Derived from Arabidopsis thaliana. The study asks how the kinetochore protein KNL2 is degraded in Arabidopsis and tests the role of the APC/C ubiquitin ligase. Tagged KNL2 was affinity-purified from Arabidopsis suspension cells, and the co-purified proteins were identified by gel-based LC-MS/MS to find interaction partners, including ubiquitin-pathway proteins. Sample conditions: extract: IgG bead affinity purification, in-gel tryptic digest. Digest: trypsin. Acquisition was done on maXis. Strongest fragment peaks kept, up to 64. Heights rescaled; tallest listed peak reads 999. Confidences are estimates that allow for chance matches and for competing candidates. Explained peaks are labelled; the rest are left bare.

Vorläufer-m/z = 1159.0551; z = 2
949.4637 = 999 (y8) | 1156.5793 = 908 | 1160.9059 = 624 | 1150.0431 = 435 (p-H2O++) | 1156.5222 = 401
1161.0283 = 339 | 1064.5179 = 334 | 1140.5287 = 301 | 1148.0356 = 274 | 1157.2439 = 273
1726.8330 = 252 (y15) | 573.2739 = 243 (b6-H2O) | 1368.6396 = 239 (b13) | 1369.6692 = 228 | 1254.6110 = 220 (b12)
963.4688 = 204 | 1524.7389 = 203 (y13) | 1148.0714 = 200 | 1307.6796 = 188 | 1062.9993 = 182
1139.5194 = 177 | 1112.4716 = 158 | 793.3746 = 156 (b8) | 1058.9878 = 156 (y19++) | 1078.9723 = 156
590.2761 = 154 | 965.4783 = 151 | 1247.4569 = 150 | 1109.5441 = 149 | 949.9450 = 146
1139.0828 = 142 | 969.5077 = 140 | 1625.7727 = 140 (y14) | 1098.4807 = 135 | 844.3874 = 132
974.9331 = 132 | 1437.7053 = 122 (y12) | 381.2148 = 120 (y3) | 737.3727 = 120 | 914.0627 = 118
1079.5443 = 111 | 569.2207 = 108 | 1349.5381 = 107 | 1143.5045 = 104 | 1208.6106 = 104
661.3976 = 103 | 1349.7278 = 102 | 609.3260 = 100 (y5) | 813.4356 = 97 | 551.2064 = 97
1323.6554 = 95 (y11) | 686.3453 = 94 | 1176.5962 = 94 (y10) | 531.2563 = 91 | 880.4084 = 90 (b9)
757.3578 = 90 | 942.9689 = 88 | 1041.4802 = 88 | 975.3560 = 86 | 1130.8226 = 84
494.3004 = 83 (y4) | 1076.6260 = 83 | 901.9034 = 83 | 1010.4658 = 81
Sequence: SLM(+15.99)GSVTTSNFLNPQDDLSFK, high
Modified residues: oxidation on M3
Formula: C100H157N25O36S
Calculated mass: 2316.0944 Da
Mass error: +0.5 ppm
Cleavages seen: 12 of 20
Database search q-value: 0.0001
Observed mass: 2316.096 Da
Residues the ladder does not order: S1-L2, M3-V6, P14-D16, S19-K21